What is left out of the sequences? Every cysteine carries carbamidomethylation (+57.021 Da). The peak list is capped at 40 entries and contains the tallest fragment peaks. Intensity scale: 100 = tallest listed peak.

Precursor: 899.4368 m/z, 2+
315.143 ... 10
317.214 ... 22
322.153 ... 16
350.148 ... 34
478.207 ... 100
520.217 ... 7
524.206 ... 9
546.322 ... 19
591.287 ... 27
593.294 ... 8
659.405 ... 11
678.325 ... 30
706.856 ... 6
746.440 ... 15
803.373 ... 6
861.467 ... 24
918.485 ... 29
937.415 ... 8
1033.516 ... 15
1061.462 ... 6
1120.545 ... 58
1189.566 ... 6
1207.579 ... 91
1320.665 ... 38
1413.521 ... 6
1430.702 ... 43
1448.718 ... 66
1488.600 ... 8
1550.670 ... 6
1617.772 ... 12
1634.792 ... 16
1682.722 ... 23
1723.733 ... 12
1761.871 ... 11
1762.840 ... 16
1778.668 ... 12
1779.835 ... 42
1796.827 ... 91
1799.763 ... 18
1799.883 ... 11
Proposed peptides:
  YWQLSSDGNSLTEGIK (0.99)
Modifications: none
Chemical formula: C79H120N20O28
Mass error: +0.5 ppm
Share of listed intensity explained: 65%
Backbone bonds with an ion: 9 of 15
Measured neutral mass: 1796.859 Da
Order not fixed by the main ion series: N9-E13, G14-K16
Peak assignments:
315.143 ... 10 internal WQ
317.214 ... 22 y3
322.153 ... 16 a2
350.148 ... 34 b2
478.207 ... 100 b3
520.217 ... 7 unknown
524.206 ... 9 unknown
546.322 ... 19 unknown
591.287 ... 27 b4
593.294 ... 8 unknown
659.405 ... 11 unknown
678.325 ... 30 b5
706.856 ... 6 unknown
746.440 ... 15 unknown
803.373 ... 6 unknown
861.467 ... 24 y8
918.485 ... 29 y9
937.415 ... 8 b8
1033.516 ... 15 y10
1061.462 ... 6 unknown
1120.545 ... 58 y11
1189.566 ... 6 y12-H2O
1207.579 ... 91 y12
1320.665 ... 38 y13
1413.521 ... 6 unknown
1430.702 ... 43 y14-H2O
1448.718 ... 66 y14
1488.600 ... 8 unknown
1550.670 ... 6 unknown
1617.772 ... 12 y15-NH3
1634.792 ... 16 y15
1682.722 ... 23 unknown
1723.733 ... 12 unknown
1761.871 ... 11 unknown
1762.840 ... 16 unknown
1778.668 ... 12 unknown
1779.835 ... 42 unknown
1796.827 ... 91 unknown
1799.763 ... 18 unknown
1799.883 ... 11 unknown

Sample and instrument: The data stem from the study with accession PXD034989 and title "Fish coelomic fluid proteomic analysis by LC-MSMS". Protease: trypsin. Instrument = timsTOF Pro.